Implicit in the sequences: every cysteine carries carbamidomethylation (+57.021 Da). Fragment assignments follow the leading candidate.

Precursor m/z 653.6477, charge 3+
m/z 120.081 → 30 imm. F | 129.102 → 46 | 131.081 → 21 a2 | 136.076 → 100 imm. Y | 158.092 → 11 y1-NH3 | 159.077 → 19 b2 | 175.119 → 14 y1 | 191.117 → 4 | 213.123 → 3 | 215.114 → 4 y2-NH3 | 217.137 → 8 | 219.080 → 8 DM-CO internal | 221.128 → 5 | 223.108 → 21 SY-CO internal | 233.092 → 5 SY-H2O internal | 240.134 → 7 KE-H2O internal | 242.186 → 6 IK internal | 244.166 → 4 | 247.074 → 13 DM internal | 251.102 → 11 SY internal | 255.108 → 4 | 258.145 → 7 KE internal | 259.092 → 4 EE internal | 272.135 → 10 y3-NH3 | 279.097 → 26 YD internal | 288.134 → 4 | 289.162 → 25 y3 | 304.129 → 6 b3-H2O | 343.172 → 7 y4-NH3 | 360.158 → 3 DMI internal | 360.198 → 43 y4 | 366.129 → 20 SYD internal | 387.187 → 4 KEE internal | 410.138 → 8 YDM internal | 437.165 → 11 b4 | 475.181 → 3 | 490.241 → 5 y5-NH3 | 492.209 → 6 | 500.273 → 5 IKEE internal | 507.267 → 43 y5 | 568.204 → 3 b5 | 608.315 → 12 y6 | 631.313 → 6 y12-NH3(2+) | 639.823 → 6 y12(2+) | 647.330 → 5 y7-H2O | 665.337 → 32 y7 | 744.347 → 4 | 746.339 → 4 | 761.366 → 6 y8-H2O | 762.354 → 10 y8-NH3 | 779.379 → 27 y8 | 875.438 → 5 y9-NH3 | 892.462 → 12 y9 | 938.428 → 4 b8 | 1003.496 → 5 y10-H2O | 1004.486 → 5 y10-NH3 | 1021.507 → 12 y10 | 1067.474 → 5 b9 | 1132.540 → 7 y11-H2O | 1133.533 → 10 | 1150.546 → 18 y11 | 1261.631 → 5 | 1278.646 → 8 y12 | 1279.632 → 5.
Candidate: ASYDMIKEELNGTFAGGR (prob. 99%)
Modified residues: none; Molecular formula: C84H131N23O29S; Calculated mass: 1957.9204 Da; Matched intensity: 86%; Protein match: Membrane lipoprotein TmpC, putative (TDE_1950, Q73LB5); Position in protein: 289-306; Organism: Treponema denticola; Precursor neutral mass: 1957.921 Da; Order not fixed by the main ion series: A1-S2, Y3-D4

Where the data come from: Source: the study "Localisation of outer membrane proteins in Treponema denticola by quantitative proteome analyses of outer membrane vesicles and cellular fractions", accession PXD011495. The sample was sourced from Treponema denticola ATCC 35405. Recorded for this sample: strain: ATCC 35405. Enzyme: trypsin. The data come from Q Exactive.